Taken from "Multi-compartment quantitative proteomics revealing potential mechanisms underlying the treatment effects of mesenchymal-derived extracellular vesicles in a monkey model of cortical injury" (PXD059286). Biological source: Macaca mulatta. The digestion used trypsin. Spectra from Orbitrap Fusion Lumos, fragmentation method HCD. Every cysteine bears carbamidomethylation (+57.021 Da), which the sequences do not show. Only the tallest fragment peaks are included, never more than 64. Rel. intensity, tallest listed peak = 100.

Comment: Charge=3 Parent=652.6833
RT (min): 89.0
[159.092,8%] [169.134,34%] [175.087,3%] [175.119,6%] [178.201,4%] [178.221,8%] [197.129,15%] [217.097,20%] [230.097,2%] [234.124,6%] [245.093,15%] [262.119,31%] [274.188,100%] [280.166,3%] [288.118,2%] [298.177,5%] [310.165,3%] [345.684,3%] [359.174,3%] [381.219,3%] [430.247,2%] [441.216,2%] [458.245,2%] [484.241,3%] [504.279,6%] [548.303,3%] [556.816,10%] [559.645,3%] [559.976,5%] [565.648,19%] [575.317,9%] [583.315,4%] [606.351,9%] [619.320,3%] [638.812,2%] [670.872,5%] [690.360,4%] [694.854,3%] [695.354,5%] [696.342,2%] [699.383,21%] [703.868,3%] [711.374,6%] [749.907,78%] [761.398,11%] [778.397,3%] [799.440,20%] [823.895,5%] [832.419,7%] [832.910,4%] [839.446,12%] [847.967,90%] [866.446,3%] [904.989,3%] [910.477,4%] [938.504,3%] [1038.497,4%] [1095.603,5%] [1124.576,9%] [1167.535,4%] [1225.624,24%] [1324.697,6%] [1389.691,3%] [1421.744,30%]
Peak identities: 175.119 y1 +R; 274.188 y2 +V; 556.816 y9^2+; 606.351 y10^2+ +V; 670.872 y11^2+ +E; 699.383 y12^2+ +G; 749.907 y13^2+ +T; 799.440 y14^2+ +V; 847.967 y15^2+ +P; 565.648 y15^3+; 904.989 y16^2+ +N; 262.119 b2 +FN; 359.174 b3 +P; 458.245 b4 +V; 1095.603 y9-NH3; 548.303 y9-NH3^2+; 839.446 y15-NH3^2+; 245.093 b2-NH3; 441.216 b4-NH3; 234.124 a2; 430.247 a4; 169.134 PV-CO internal; 197.129 PV internal; 280.166 PVT-H2O internal; 288.118 TGE internal; 298.177 PVT internal; 484.241 PVTGE internal; 583.315 PVTGEV internal
Top candidate: FNPVTGEVPPRYPLDVR - 0.99
PTMs: none | Molecular formula: C90H138N24O25 | Theoretical neutral mass: 1955.0265 Da | Bonds covered: 10 of 16 | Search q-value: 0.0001 | Observed mass: 1955.028 Da